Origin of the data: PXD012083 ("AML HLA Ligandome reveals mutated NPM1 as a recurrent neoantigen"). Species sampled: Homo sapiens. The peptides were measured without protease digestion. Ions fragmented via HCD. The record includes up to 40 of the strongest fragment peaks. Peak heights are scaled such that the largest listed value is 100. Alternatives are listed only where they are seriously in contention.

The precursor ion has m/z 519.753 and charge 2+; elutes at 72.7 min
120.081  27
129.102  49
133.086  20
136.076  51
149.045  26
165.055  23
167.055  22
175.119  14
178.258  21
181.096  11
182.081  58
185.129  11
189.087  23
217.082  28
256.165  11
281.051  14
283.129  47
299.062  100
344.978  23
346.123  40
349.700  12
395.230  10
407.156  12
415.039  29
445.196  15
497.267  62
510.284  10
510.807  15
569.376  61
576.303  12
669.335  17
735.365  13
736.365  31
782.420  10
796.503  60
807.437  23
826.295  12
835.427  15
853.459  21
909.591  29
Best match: SEEVPTLTY, probability 99%
PTMs: none | Elemental formula: C46H71N9O18 | Share of listed intensity explained: 31% | Bonds covered: 6 of 8 | From protein: Leucine-zipper-like transcriptional regulator 1 (LZTR1, Q8N653) | Location: 344-352 | Protein's organism: Homo sapiens | Precursor neutral mass: 1037.491 Da
Peaks accounted for: immonium Y (136.08), y1 (182.08), a2 (189.09), b2 (217.08), y2 (283.13), b3 (346.12), b4 (445.20), y4 (497.27), y5-H2O (576.30)